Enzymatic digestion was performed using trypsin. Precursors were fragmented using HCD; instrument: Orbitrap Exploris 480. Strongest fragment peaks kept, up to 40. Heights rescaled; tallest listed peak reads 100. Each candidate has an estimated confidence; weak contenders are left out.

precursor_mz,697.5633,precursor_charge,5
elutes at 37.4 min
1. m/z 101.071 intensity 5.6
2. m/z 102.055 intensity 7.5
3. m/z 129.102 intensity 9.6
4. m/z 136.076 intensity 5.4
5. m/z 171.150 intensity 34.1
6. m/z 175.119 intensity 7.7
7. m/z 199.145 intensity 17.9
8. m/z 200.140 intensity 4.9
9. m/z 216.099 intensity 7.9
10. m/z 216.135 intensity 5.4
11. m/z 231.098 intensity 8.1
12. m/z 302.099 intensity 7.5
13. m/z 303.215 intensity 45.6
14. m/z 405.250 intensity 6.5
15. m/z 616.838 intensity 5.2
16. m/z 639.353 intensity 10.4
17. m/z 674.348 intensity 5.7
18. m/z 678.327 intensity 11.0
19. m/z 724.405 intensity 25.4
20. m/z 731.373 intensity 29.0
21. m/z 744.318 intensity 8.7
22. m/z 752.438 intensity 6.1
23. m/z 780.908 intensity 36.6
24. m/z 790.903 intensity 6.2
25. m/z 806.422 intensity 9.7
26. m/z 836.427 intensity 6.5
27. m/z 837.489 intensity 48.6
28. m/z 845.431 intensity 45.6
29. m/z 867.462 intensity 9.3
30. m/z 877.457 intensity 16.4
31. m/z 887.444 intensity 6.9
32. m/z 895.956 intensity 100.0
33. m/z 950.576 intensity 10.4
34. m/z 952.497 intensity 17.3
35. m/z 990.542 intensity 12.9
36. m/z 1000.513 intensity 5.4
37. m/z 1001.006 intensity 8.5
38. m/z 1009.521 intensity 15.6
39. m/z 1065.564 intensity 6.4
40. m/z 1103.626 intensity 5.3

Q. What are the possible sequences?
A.
1. VVSKFYIIDGESQNLTEVNDEIIAKMEDKR, 99%

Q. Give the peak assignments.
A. 101.071 [Imm-Q]; 102.055 [Imm-E]; 136.076 [Imm-Y]; 171.150 [a(2)]; 175.119 [y(1)]; 199.145 [b(2)]; 200.140 [AK internal]; 216.099 [SQ internal]; 216.135 [SK internal]; 231.098 [TE internal]; 302.099 [DGE internal]; 303.215 [y(2)]; 616.838 [y(10)^2]; 674.348 [y(11)^2]; 678.327 [y(5)]; 724.405 [b(6)]; 731.373 [y(12)^2]; 780.908 [y(13)^2]; 790.903 [b(14)^2]; 806.422 [y(6)]; 836.427 [y(14)-H2O^2]; 837.489 [b(7)]; 845.431 [y(14)^2]; 877.457 [y(7)]; 887.444 [y(15)-NH3^2]; 895.956 [y(15)^2]; 950.576 [b(8)]; 952.497 [y(16)^2]; 990.542 [y(8)]; 1000.513 [y(17)-H2O^2]; 1001.006 [y(17)-NH3^2]; 1009.521 [y(17)^2]; 1103.626 [y(9)]

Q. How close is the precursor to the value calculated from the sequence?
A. Using the theoretical m/z of 697.5593, one obtains an error of +5.7 ppm.